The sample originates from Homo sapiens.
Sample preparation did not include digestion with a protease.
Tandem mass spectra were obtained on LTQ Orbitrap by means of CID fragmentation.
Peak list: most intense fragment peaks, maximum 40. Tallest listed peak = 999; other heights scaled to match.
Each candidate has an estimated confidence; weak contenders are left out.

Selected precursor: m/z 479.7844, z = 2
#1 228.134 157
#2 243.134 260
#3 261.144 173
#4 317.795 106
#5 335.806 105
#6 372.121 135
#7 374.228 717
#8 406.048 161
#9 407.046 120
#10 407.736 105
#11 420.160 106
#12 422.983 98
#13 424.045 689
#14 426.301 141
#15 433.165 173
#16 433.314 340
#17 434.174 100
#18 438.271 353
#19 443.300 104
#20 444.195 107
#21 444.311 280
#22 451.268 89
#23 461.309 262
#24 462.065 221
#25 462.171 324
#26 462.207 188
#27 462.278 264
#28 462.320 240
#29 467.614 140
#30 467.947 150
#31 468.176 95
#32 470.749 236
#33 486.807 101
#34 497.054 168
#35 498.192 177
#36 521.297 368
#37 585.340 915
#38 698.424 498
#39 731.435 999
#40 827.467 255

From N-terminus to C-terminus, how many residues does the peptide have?
9 residues in total.

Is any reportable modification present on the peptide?
The answer is no.

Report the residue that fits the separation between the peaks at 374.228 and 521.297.
The separation is 147.069, consistent with phenylalanine (F) at residue mass 147.068.

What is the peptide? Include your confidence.
GAVPIFIEL [almost certain]

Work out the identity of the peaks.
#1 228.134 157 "b3+"
#2 243.134 260 "y2-H2O+"
#3 261.144 173 "y2+"
#4 317.795 106 "unassigned"
#5 335.806 105 "unassigned"
#6 372.121 135 "unassigned"
#7 374.228 717 "y3+"
#8 406.048 161 "unassigned"
#9 407.046 120 "unassigned"
#10 407.736 105 "unassigned"
#11 420.160 106 "unassigned"
#12 422.983 98 "unassigned"
#13 424.045 689 "unassigned"
#14 426.301 141 "unassigned"
#15 433.165 173 "unassigned"
#16 433.314 340 "unassigned"
#17 434.174 100 "unassigned"
#18 438.271 353 "b5+"
#19 443.300 104 "unassigned"
#20 444.195 107 "unassigned"
#21 444.311 280 "unassigned"
#22 451.268 89 "unassigned"
#23 461.309 262 "unassigned"
#24 462.065 221 "unassigned"
#25 462.171 324 "unassigned"
#26 462.207 188 "unassigned"
#27 462.278 264 "unassigned"
#28 462.320 240 "unassigned"
#29 467.614 140 "unassigned"
#30 467.947 150 "unassigned"
#31 468.176 95 "unassigned"
#32 470.749 236 "unassigned"
#33 486.807 101 "unassigned"
#34 497.054 168 "unassigned"
#35 498.192 177 "unassigned"
#36 521.297 368 "y4+"
#37 585.340 915 "b6+"
#38 698.424 498 "b7+"
#39 731.435 999 "y6+"
#40 827.467 255 "b8+"

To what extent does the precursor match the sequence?
Since the calculated m/z is 479.7840, the error works out to +0.8 ppm.

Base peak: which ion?
The annotation at m/z 731.435 is y6+, which stands for the last 6 residues (PIFIEL), charge 1+.

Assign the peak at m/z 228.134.
m/z 228.134 = b3+; the first 3 residues (GAV), charge 1+.

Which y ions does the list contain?
y2, y3, y4 and y6.